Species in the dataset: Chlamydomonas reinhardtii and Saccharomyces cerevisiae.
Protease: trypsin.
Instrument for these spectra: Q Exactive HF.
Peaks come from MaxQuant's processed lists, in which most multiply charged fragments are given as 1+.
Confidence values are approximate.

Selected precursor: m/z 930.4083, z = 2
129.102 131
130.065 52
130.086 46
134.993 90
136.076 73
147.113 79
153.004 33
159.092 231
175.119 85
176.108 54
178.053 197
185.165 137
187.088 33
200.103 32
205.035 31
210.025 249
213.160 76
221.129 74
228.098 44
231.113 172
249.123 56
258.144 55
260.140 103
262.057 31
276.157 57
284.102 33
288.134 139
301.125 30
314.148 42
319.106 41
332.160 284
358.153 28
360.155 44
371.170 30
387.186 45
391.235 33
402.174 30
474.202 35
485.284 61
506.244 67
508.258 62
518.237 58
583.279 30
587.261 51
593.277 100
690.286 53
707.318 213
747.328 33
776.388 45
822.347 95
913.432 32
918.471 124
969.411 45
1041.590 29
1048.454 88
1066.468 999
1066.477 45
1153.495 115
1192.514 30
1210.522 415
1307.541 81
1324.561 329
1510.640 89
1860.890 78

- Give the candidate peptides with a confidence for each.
  FTTWNGSPFDNSTEEK (confident)

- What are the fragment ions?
  129.102 is y_1-H2O+ | 130.086 is y_1-NH3+ | 147.113 is y_1+ | 159.092 is immonium W | 221.129 is a_2+ | 231.113 is b_2-H2O+ | 249.123 is b_2+ | 258.144 is y_2-H2O+ | 260.140 is int(TW-CO) | 276.157 is y_2+ | 288.134 is int(TW) | 332.160 is b_3-H2O+ | 358.153 is int(WNG) | 360.155 is int(PFD) | 387.186 is y_3-H2O+ | 402.174 is int(TWN) | 474.202 is int(PFDN) | 506.244 is y_4+ | 518.237 is b_4-H2O+ | 593.277 is y_5+ | 690.286 is b_6-NH3+ | 707.318 is b_6+ | 822.347 is y_7+ | 969.411 is y_8+ | 1048.454 is y_9-H2O+ | 1066.468 is y_9+ | 1153.495 is b_10+ | 1192.514 is y_11-H2O+ | 1210.522 is y_11+ | 1307.541 is y_12-NH3+ | 1324.561 is y_12+ | 1510.640 is y_13+